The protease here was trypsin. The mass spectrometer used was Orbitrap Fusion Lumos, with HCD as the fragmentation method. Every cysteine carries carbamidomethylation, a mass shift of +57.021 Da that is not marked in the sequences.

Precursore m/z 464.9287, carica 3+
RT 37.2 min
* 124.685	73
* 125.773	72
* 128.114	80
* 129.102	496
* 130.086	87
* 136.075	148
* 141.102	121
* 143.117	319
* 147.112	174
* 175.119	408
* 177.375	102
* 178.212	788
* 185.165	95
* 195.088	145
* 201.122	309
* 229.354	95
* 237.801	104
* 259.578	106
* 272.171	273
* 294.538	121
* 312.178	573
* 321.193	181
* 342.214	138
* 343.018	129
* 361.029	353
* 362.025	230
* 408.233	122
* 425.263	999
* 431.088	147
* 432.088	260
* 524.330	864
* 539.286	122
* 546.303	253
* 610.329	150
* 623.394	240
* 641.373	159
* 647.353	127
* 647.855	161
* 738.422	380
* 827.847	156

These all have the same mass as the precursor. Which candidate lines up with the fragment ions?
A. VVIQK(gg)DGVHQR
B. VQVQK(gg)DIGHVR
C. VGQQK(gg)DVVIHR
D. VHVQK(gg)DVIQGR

Candidate C: VGQQK(gg)DVVIHR.

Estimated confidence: almost certain
Fragment assignments:
129.10: a2
175.12: y1
312.18: y2
408.23: y3-NH3
425.26: y3
524.33: y4
546.30: y8-NH3++
610.33: y9-NH3++
623.39: y5
647.35: y10++
647.86: y10++ isotope
738.42: y6